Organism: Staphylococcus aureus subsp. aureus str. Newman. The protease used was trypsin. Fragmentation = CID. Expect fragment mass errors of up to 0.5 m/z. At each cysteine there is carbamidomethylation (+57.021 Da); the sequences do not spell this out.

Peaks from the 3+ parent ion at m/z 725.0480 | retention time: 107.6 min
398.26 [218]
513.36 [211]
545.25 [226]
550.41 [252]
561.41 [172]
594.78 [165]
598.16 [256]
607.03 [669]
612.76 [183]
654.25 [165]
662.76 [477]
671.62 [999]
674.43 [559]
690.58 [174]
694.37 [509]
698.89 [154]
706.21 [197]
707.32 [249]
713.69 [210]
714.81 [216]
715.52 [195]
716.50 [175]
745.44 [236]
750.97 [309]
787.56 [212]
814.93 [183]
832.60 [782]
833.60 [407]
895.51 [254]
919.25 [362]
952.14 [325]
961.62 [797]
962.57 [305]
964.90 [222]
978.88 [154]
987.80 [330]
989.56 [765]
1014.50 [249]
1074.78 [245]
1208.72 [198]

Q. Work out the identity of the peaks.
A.
- 671.62: b11²⁺
- 961.62: y9
- 832.60: y8
- 607.03: b10²⁺
- 833.60: y8 isotope
- 919.25: y16²⁺
- 987.80: y17²⁺
- 962.57: y9 isotope
- 598.16: b10-H2O²⁺
- 550.41: b9²⁺
- 1014.50: b18²⁺
- 1074.78: y10
- 745.44: y7
- 545.25: y5
- 964.90: b17²⁺
- 714.81: b12²⁺
- 706.21: b12-H2O²⁺
- 814.93: b14²⁺
- 594.78: y11²⁺

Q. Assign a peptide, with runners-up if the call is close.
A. AKHPFEQFNLESSLIDAVK
Reliability: very high
Runners-up: none close